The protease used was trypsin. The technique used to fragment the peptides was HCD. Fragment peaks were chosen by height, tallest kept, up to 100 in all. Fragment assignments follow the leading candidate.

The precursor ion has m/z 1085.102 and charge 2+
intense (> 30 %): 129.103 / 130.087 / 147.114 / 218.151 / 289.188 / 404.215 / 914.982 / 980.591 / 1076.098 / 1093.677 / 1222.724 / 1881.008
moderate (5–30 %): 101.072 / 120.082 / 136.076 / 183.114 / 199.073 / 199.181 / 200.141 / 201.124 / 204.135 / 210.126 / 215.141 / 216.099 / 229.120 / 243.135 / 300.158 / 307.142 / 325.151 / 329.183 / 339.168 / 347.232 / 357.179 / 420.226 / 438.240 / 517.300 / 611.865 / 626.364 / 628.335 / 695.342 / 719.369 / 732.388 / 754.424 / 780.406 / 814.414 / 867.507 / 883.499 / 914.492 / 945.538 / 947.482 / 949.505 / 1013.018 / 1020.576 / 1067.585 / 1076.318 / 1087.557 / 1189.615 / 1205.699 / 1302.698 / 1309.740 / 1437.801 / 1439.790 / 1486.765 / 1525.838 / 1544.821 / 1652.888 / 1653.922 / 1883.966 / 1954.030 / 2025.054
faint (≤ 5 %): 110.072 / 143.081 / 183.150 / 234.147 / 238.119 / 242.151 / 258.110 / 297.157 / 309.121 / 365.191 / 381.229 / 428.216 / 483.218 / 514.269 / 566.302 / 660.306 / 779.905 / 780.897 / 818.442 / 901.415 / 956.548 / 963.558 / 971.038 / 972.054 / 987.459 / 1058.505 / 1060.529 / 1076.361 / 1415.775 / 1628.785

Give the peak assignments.
y1 +K = 147.11 | y2 +A = 218.15 | y3 +A = 289.19 | y4 +D = 404.22 | y5 +L = 517.30 | y7 +SQ = 732.39 | y9 +SQ = 947.48 | y11 +LE = 1189.62 | y12 +L = 1302.70 | y13 +L = 1415.78 | y18^2 = 971.04 | y19^2 +V = 1020.58 | b2 +EV = 229.12 | b3 +A = 300.16 | b4 +G = 357.18 | b6 +LR = 626.36 | b7 +Q = 754.42 | b8 +L = 867.51 | b9 +L = 980.59 | b10 +L = 1093.68 | b11 +E = 1222.72 | b11^2 = 611.87 | b12 +S = 1309.74 | b13 +Q = 1437.80 | b15 +SQ = 1652.89 | b16^2 +L = 883.50 | b17 +D = 1881.01 | y1-H2O = 129.10 | y1-NH3 = 130.09 | y2-H2O = 200.14 | y6-NH3 = 628.34 | y10-H2O = 1058.51 | y14-H2O = 1525.84 | b4-H2O = 339.17 | b9-NH3 = 963.56 | b11-NH3 = 1205.70 | b15-NH3^2 = 818.44 | a2 = 201.12 | a4 = 329.18 | precursor-H2O^2 = 1076.10 | AA internal = 143.08 | LE-CO internal = 215.14 | SQ internal = 216.10 | QL internal = 242.15 | LE internal = 243.14 | DAA internal = 258.11 | QLDA internal = 428.22 | imm Q = 101.07

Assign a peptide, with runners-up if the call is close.
EVAGLRQLLLESQSQLDAAK
Probability: 0.99